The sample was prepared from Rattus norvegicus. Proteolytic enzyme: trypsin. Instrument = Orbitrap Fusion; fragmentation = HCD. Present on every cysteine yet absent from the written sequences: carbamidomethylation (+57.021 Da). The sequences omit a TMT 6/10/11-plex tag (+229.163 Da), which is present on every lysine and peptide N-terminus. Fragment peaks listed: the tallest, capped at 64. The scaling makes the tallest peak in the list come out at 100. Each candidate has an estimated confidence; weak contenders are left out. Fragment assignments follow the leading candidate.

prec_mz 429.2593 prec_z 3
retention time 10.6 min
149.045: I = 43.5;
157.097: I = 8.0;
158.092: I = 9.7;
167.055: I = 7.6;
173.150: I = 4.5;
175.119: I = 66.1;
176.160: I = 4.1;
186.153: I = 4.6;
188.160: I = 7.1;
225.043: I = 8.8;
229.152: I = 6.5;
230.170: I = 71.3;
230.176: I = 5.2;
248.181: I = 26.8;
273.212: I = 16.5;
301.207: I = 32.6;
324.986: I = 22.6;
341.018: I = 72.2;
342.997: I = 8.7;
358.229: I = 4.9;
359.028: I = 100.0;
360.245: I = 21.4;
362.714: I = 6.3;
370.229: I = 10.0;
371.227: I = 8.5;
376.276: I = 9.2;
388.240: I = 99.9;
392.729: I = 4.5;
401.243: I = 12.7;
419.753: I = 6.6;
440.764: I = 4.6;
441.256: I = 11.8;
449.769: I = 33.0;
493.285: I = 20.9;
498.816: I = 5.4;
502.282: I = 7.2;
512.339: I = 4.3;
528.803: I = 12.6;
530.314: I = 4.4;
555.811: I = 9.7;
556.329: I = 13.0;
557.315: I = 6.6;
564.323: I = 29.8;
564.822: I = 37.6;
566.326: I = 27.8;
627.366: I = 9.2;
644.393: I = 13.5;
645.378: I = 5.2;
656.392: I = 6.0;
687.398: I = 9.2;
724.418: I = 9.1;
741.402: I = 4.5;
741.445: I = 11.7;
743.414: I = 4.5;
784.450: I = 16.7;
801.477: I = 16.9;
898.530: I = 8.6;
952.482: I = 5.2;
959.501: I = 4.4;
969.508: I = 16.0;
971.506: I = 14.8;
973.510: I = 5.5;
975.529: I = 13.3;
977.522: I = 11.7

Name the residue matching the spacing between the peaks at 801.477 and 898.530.
Measured gap 97.053 versus residue mass 97.053: a match to proline (P).

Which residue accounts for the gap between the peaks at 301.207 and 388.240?
Spacing 87.033 -> serine (S), residue mass 87.032.

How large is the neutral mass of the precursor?
1284.756 Da [(m/z − 1.00728) × 3].

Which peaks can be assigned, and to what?
175.119 -> y1, 801.477 -> y5, 401.243 -> y5++, 898.530 -> y6, 449.769 -> y6++, 493.285 -> y7++, 301.207 -> b1, 388.240 -> b2, 498.816 -> b6++, 556.329 -> b7++, 158.092 -> y1-NH3, 687.398 -> y4-NH3, 784.450 -> y5-NH3, 392.729 -> y5-NH3++, 440.764 -> y6-H2O++, 441.256 -> y6-NH3++, 370.229 -> b2-H2O, 273.212 -> a1, 360.245 -> a2, 512.339 -> PGK internal, 530.314 -> GKD internal, 627.366 -> PGKD internal, 724.418 -> PPGKD internal, 230.170 -> tag ion

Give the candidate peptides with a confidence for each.
ASPPGKDR
ID confidence: very high, 99%

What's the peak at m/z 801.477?
m/z 801.477 corresponds to y5, i.e. the last 5 residues (PGKDR), charge 1+.

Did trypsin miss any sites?
After K6; 1 in total.

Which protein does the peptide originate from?
Spectrin beta chain, non-erythrocytic 2 (Sptbn2, Q9QWN8), residues 921 to 928.

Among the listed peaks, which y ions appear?
y1, y5, y6 and y7.